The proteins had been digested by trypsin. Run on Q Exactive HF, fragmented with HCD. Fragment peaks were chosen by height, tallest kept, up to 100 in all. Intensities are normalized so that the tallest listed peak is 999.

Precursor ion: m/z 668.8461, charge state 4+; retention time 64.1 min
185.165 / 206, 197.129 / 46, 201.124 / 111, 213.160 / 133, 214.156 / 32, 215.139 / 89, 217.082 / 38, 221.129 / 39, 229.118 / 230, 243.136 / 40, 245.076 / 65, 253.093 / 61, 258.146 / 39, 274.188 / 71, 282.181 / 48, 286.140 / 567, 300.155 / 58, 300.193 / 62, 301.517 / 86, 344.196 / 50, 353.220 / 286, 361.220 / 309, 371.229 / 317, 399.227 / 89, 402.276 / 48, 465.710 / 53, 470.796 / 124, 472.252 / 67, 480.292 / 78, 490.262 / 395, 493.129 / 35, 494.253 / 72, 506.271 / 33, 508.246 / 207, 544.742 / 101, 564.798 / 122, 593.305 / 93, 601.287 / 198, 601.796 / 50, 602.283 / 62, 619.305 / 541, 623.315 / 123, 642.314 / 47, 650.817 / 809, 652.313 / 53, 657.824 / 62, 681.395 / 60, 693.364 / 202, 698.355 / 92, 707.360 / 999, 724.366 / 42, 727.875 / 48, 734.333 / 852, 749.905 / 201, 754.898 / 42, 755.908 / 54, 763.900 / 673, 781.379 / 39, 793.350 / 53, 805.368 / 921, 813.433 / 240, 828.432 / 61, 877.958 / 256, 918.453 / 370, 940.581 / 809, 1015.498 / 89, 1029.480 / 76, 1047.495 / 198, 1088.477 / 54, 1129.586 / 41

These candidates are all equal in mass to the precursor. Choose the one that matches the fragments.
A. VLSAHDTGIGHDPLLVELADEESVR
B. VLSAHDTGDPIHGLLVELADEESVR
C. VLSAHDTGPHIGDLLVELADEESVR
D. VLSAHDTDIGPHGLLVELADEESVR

Answer: C
The counts of b and y ions that match are 20 for A, 19 for B, 22 for C and 18 for D.

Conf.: 99%
Peak assignments:
mz,ion
185.165,a2
201.124,internal-LS
213.160,b2
215.139,internal-EL-CO
217.082,internal-DT
229.118,internal-DL
243.136,internal-EL
245.076,internal-DE
253.093,internal-HD
274.188,y2
282.181,b3-H2O
286.140,internal-IGD
300.155,internal-LAD
300.193,b3
344.196,y3-NH3
353.220,b4-H2O
361.220,y3
371.229,b4
399.227,internal-IGDL
472.252,y4-H2O
490.262,y4
564.798,b11(2+)
593.305,b12(2+)
602.283,y5-NH3
619.305,y5
623.315,b6
650.817,b13(2+)
698.355,b14-H2O(2+)
707.360,b14(2+)
724.366,b7
734.333,y6
754.898,b15-H2O(2+)
763.900,b15(2+)
781.379,b8
805.368,y7
813.433,b16(2+)
877.958,b17(2+)
918.453,y8
1015.498,b10
1029.480,y9-H2O
1047.495,y9